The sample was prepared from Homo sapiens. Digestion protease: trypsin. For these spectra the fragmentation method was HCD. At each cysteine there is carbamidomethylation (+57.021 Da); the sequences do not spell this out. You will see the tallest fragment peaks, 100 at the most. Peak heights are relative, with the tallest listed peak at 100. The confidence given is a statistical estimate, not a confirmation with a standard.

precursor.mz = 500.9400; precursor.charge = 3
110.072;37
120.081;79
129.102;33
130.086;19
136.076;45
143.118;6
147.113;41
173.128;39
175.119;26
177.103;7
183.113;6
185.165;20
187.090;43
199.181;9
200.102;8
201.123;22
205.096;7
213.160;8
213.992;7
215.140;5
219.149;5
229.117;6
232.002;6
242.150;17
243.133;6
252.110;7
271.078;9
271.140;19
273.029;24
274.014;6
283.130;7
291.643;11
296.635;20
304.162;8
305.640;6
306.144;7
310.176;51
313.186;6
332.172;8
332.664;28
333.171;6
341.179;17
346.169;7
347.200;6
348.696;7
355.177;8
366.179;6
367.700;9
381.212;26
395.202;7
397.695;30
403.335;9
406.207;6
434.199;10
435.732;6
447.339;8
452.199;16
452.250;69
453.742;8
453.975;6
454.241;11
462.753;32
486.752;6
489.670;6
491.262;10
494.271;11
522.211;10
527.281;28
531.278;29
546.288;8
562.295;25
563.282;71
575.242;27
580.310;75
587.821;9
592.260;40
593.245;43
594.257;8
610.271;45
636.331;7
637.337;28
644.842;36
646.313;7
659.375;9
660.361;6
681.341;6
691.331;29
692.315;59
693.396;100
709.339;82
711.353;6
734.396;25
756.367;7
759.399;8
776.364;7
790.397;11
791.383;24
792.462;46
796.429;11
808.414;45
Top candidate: QWHSAVVIQAAYK
Chance of being right: 90%
Other contenders: none close
Chemical formula: C70H105N19O18 | Monoisotopic mass: 1499.7885 Da | Explained intensity: 57% | Cleavages seen: 9 of 12 | Protein match: Abnormal spindle-like microcephaly-associated protein (ASPM, Q8IZT6) | Taxon: Homo sapiens | Measured neutral mass: 1499.798 Da
Labelled peaks:
- 110.072: imm. H
- 129.102: y1-18
- 130.086: y1-17
- 136.076: imm. Y
- 147.113: y1
- 185.165: internal-VI-28
- 200.102: internal-QA
- 213.160: internal-VI
- 242.150: internal-IQ
- 271.140: internal-QAA
- 296.635: b5-18^2
- 305.640: b5^2
- 306.144: internal-AAY
- 310.176: y2
- 313.186: internal-IQA
- 346.169: b6-18^2
- 347.200: y6^2
- 355.177: b6^2
- 381.212: y3
- 395.202: internal-HSAV
- 434.199: b3-18
- 452.199: b3
- 452.250: y4
- 522.211: b4-17
- 563.282: y5-17
- 580.310: y5
- 592.260: b5-18
- 593.245: b5-17
- 610.271: b5
- 681.341: a6
- 691.331: b6-18
- 692.315: b6-17
- 693.396: y6
- 709.339: b6
- 790.397: b7-18
- 791.383: b7-17
- 792.462: y7
- 808.414: b7